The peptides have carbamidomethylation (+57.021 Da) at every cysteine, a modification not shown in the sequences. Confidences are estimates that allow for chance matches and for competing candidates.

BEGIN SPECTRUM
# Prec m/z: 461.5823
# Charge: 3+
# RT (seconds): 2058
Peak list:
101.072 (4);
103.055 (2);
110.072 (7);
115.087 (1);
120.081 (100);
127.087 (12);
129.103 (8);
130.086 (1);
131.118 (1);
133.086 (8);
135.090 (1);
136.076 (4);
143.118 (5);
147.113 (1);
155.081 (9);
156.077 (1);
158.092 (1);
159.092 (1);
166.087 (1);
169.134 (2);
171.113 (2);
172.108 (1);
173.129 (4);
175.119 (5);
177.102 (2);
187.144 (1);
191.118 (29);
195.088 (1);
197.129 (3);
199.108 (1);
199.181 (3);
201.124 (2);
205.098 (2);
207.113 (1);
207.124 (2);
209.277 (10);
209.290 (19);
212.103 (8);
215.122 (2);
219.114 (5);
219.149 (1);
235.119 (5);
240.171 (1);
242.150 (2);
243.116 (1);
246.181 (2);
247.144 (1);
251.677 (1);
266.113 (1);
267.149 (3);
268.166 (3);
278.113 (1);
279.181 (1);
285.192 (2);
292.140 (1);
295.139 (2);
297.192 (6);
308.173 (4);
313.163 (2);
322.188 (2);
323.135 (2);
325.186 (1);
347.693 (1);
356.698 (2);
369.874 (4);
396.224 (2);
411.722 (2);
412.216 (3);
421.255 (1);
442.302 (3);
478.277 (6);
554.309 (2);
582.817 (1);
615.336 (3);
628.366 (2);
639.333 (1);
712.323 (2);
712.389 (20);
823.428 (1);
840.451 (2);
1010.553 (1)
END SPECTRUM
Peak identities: imm. Q (101.072), imm. H (110.072), imm. F (120.081), GP-28 internal (127.087), GL-28 internal (143.118), GP internal (155.081), y1-17 (158.092), GL internal (171.113), y1 (175.119), FG-28 internal (177.102), a2 (191.118), HG internal (195.088), FG internal (205.098), PH-28 internal (207.124), GPG internal (212.103), b2 (219.114), VF-28 internal (219.149), PH internal (235.119), LQ internal (242.150), VF internal (247.144), PGL internal (268.166), PHG internal (292.140), y5^2 (308.173), y2 (322.188), GPGL internal (325.186), y6^2 (356.698), y10^3 (369.874), PGLQ internal (396.224), y7-17^2 (412.216), y3 (421.255), y4 (478.277), y10^2 (554.309), y11^2 (582.817), y5 (615.336), y6 (712.389), y7-17 (823.428), y7 (840.451), y9 (1010.553)
Hits:
1. AFGPGLQPHGVFR (confidence 99%)
Modifications: none; Error: -0.3 ppm; Cleavages seen: 10 of 12; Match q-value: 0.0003; Neutral mass: 1381.725 Da

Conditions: Sample from Macrostomum lignano. Experimental condition: strain: DV1. Peptides were generated by digestion with trypsin. Instrument: Q Exactive; fragmentation: HCD.